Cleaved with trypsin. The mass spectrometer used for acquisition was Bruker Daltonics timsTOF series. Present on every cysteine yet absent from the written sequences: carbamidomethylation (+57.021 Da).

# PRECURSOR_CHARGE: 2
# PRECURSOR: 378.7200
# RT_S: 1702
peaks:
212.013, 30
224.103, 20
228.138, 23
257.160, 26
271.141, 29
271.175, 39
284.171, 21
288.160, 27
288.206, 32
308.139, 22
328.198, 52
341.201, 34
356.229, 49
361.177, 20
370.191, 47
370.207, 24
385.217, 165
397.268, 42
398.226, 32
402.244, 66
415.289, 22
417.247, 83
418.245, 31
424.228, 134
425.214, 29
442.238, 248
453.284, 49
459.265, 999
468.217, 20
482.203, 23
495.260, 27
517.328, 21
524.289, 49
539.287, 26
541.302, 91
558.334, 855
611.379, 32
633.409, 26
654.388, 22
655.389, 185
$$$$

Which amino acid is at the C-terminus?
R = arginine.

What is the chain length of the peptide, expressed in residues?
Number of residues: 8.

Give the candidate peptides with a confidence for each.
TPVGGGIR
Confidence: near certain, 99%
Next best: none in contention

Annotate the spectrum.
* 459.265 = y_5
* 558.334 = y_6
* 442.238 = y_5-NH3
* 655.389 = y_7
* 385.217 = y_4-NH3
* 541.302 = y_6-NH3
* 402.244 = y_4
* 328.198 = y_7 2+
* 271.175 = y_2-NH3
* 288.206 = y_2
* 271.141 = internal VGGG
* 370.207 = precursor-NH3 2+

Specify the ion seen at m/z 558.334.
m/z 558.334 = y_6; the last 6 residues (VGGGIR), charge 1+.